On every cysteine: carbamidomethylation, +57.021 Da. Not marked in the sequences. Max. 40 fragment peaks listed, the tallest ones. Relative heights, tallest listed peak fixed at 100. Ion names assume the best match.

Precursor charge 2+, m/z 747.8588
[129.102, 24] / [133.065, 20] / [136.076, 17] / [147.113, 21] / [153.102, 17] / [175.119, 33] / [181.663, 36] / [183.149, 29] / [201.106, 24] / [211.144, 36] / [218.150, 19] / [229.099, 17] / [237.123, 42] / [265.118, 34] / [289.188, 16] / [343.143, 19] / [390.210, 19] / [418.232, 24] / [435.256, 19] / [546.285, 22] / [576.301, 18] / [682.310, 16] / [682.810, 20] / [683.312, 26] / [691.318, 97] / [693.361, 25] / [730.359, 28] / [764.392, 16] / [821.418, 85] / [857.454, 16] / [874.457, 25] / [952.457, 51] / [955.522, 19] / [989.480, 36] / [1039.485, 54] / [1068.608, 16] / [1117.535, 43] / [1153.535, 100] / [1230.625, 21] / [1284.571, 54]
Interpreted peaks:
| m/z | ion |
|---|---|
| 129.102 | y1-H2O |
| 147.113 | y1 |
| 183.149 | a2 |
| 201.106 | int. PM-CO |
| 211.144 | b2 |
| 218.150 | y2 |
| 229.099 | int. PM |
| 289.188 | y3 |
| 343.143 | int. PMN |
| 418.232 | y4 |
| 546.285 | y5 |
| 682.310 | y13-H2O++ |
| 682.810 | y13-NH3++ |
| 683.312 | y13-NH3++ iso1 |
| 691.318 | y13++ |
| 693.361 | y6 |
| 764.392 | y7 |
| 821.418 | y8 |
| 952.457 | y9 |
| 1039.485 | y10 |
| 1153.535 | y11 |
| 1284.571 | y12 |
Candidate sequences: {"LPMNSMGAFQEAAK": "99%"}
Mods: none | Formula: C64H103N17O20S2 | Calculated mass: 1493.7007 Da | Error: +1.6 ppm | Matched intensity: 63% | Cleavages seen: 13 of 13 | Organism: Mycobacterium tuberculosis | Stretches of unproven order: none

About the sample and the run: This sample is of Mycobacterium tuberculosis H37Rv origin. The study uses induction of the ribosome-stalling toxin VapC4 in Mycobacterium tuberculosis to find newly synthesized proteins and help annotate open reading frames. A vapC4 expression plasmid was induced (or not) with anhydrotetracycline in a parental strain and a vapBC4 deletion strain, and nascent proteins were labelled and enriched. Digestion protease: trypsin. Tandem mass spectra were obtained on Orbitrap Eclipse.